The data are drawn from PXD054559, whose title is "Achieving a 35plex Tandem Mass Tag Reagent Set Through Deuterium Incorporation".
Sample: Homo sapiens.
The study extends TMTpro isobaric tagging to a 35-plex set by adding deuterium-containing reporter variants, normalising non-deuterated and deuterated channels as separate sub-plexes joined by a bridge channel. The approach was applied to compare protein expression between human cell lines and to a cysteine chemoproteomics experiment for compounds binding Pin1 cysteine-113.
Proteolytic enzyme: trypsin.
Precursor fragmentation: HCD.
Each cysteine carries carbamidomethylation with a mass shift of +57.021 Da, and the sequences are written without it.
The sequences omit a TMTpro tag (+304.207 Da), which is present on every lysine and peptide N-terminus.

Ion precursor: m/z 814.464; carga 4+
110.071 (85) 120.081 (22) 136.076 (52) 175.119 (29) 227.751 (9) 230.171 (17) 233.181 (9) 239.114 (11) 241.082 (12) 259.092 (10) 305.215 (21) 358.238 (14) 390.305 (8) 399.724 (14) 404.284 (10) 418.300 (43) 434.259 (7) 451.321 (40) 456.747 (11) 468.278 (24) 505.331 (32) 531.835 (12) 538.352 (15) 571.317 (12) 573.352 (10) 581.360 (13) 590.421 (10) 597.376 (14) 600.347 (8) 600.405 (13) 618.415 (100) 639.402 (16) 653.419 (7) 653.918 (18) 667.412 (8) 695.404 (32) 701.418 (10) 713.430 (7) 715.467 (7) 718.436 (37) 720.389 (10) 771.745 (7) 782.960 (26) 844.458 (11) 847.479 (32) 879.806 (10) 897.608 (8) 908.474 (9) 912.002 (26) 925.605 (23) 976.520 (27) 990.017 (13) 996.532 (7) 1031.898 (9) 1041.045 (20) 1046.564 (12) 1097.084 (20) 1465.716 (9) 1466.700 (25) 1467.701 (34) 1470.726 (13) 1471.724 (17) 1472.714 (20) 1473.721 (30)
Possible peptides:
1. LSLPPIHTLYQPR(me2)FGNSQSFTSK, 0.75
Measured neutral mass: 3253.827 Da
Annotation:
110.071 (85)(imm(H)) 120.081 (22)(imm(F)) 136.076 (52)(imm(Y)) 175.119 (29)(?) 227.751 (9)(?) 230.171 (17)(?) 233.181 (9)(?) 239.114 (11)(internal HT) 241.082 (12)(?) 259.092 (10)(?) 305.215 (21)(intact tag) 358.238 (14)(?) 390.305 (8)(a1) 399.724 (14)(?) 404.284 (10)(?) 418.300 (43)(b1) 434.259 (7)(?) 451.321 (40)(y1) 456.747 (11)(?) 468.278 (24)(?) 505.331 (32)(b2) 531.835 (12)(b7²⁺) 538.352 (15)(y2) 571.317 (12)(?) 573.352 (10)(b8-H2O²⁺) 581.360 (13)(?) 590.421 (10)(a3) 597.376 (14)(?) 600.347 (8)(?) 600.405 (13)(b3-H2O) 618.415 (100)(b3) 639.402 (16)(y3) 653.419 (7)(?) 653.918 (18)(?) 667.412 (8)(?) 695.404 (32)(?) 701.418 (10)(?) 713.430 (7)(?) 715.467 (7)(b4) 718.436 (37)(?) 720.389 (10)(?) 771.745 (7)(?) 782.960 (26)(?) 844.458 (11)(y12²⁺) 847.479 (32)(?) 879.806 (10)(y20³⁺) 897.608 (8)(a6) 908.474 (9)(?) 912.002 (26)(?) 925.605 (23)(b6) 976.520 (27)(?) 990.017 (13)(y14²⁺) 996.532 (7)(?) 1031.898 (9)(?) 1041.045 (20)(?) 1046.564 (12)(y15²⁺) 1097.084 (20)(y16²⁺) 1465.716 (9)(?) 1466.700 (25)(?) 1467.701 (34)(?) 1470.726 (13)(?) 1471.724 (17)(?) 1472.714 (20)(?) 1473.721 (30)(?)